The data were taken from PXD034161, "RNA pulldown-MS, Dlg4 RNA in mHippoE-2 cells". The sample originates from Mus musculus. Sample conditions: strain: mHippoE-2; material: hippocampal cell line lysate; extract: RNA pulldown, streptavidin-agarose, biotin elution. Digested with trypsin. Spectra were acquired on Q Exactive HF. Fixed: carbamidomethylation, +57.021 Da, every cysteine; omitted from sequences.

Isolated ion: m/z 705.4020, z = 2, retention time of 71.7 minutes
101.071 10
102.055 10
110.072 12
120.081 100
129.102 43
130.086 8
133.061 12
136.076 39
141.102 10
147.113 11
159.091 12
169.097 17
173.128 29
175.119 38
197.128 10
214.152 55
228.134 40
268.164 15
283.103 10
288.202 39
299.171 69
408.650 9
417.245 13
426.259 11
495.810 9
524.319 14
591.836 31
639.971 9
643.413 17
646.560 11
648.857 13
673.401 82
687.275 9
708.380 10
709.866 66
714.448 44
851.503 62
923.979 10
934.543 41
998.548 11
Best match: INALM(+15.99)HALIELR
Chance of being right: 0.99
Mods: oxidation on M5 | Theoretical neutral mass: 1408.7861 Da | Bond coverage: 10 of 11 | Protein's organism: Mus musculus | Measured neutral mass: 1408.789 Da
Peak identities:
mz,ion
102.06,immonium E
110.07,immonium H
175.12,y1
228.13,b2
288.20,y2
299.17,b3
417.25,y3
426.26,y7^2
591.84,y10^2
643.41,y5
648.86,y11^2
673.40,prec-CH4SO^2
714.45,y6
851.50,y7
934.54,y8-CH4SO
998.55,y8